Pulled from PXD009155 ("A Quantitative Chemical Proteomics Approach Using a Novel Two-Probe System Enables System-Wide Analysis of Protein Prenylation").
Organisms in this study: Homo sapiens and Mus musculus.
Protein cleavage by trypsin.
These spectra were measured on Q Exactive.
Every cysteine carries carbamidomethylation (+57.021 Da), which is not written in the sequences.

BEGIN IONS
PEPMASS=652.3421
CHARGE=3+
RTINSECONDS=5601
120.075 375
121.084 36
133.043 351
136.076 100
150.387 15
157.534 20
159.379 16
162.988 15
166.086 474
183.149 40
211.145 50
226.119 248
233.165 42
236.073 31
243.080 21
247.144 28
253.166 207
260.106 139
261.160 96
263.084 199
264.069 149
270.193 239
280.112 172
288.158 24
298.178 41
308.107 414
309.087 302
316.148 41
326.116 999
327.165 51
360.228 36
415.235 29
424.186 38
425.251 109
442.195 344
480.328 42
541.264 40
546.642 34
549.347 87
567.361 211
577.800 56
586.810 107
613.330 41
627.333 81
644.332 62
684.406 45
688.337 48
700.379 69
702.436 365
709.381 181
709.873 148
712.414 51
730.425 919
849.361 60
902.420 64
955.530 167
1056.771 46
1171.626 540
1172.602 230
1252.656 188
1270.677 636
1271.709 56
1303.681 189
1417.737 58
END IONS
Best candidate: LRPLSYPQTDVFLVCF
Chance of being right: 99%
Monoisotopic mass: 1954.0023 Da
Share of listed intensity explained: 63%
Measured neutral mass: 1954.004 Da
Order not fixed by the main ion series: L1-R2, P3-L4, P7-Q8, T9-V11, L13-V14
Peaks accounted for:
166.086  y1
326.116  y2
270.193  b2
480.328  b4
567.361  b5
730.425  b6
955.530  b8
1270.677  b11
1417.737  b12
709.381  b12^2
308.107  y2-H2O
253.166  b2-NH3
549.347  b5-H2O
712.414  b6-H2O
577.800  b10-NH3^2
627.333  b11-NH3^2
183.149  int PL-CO
211.145  int PL
226.119  int PQ
233.165  int FL-CO
247.144  int VF
260.106  int VC
261.160  int FL
298.178  int PLS
316.148  int TDV
327.165  int PQT
360.228  int VFL
442.195  int PQTD
541.264  int PQTDV
133.043  imm(C(cam))
136.076  imm(Y)